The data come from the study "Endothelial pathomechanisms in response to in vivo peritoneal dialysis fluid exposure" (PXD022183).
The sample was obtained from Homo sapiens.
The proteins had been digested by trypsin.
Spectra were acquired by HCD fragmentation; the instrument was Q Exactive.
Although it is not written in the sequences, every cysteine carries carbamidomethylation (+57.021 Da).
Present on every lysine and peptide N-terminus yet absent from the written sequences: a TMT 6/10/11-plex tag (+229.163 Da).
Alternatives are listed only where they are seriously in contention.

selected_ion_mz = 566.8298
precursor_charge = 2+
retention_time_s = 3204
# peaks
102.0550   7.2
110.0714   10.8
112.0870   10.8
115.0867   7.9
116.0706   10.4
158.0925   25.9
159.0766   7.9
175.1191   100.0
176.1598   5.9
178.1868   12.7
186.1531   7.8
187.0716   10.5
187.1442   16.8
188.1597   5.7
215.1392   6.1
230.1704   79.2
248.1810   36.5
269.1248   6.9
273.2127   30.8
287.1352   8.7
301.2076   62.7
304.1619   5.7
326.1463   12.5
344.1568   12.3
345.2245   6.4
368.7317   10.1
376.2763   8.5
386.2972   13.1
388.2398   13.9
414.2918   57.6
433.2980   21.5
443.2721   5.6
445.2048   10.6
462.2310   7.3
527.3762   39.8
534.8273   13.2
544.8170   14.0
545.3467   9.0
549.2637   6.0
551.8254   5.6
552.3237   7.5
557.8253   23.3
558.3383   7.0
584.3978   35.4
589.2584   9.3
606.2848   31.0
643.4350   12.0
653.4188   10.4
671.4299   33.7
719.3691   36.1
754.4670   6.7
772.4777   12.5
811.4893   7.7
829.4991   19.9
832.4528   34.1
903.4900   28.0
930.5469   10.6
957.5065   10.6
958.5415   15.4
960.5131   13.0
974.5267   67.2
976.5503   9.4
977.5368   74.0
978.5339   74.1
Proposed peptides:
- ALLGSTGER (99%)
PTMs: only the fixed ones
Molecular formula: C45[13C]4H86N13[15N]O16
Intensity explained: 60%
Protein: Hormone-sensitive lipase (LIPE, Q05469)
Organism: Homo sapiens
Order taken from the database: none
Interpreted peaks: 102.0550 = Imm-E, 112.0870 = Imm-R-NH3, 158.0925 = y1-NH3, 159.0766 = int(TG), 175.1191 = y1, 187.0716 = int(GE), 230.1704 = tag ion, 273.2127 = a1, 287.1352 = y2-NH3, 301.2076 = b1, 304.1619 = y2, 344.1568 = y3-NH3, 386.2972 = a2, 414.2918 = b2, 445.2048 = y4-NH3, 462.2310 = y4, 527.3762 = b3, 549.2637 = y5, 557.8253 = precursor-H2O++, 584.3978 = b4, 589.2584 = y6-NH3, 606.2848 = y6, 643.4350 = a5, 653.4188 = b5-H2O, 671.4299 = b5, 719.3691 = y7, 754.4670 = b6-H2O, 772.4777 = b6, 811.4893 = b7-H2O, 829.4991 = b7, 832.4528 = y8, 930.5469 = a8, 958.5415 = b8